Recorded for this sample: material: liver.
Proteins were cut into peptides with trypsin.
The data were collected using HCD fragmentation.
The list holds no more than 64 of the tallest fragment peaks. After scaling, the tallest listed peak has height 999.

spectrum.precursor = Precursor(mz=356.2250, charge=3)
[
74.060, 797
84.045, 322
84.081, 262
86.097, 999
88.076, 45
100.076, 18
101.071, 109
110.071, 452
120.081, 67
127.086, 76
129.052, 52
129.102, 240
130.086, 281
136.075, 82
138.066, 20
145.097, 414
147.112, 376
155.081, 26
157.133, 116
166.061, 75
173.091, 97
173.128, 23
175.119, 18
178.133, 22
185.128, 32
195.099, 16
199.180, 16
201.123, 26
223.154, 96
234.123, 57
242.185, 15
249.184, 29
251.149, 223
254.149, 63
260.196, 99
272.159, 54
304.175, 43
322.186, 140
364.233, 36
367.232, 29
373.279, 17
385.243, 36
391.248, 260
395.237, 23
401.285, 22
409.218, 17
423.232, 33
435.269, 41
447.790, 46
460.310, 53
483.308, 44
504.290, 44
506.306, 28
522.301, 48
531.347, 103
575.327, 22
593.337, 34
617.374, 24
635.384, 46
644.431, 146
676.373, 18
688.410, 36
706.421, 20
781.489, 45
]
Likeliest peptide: TALHLASLIK
Chance of being right: 99%
Close rivals: n/a
Modifications: none; Chemical formula: C49H87N13O13; Precursor mass error: -1.4 ppm; Explained intensity: 80%; Precursor neutral mass: 1065.653 Da; Termini: one end was not made by the enzyme; Stretches of unproven order: none
Ion assignments: 74.060 = y1++; 84.081 = Imm-K-NH3; 86.097 = Imm-L/I; 110.071 = Imm-H; 129.102 = y1-H2O; 130.086 = y1-NH3; 145.097 = a2; 147.112 = y1; 155.081 = b2-H2O; 157.133 = internal AL-CO; 173.091 = b2; 173.128 = internal SL-CO; 185.128 = internal AL; 201.123 = internal SL; 223.154 = internal LH-CO; 242.185 = y2-H2O; 251.149 = internal LH; 254.149 = internal LAS-H2O; 260.196 = y2; 272.159 = internal LAS; 322.186 = internal ALH; 364.233 = internal LHL; 373.279 = y3; 385.243 = internal LASL; 391.248 = y7++; 395.237 = b8-H2O++; 409.218 = internal HLAS; 423.232 = b4; 435.269 = internal ALHL; 447.790 = y8++; 460.310 = y4; 483.308 = y9++; 531.347 = y5; 644.431 = y6; 676.373 = b7-H2O; 781.489 = y7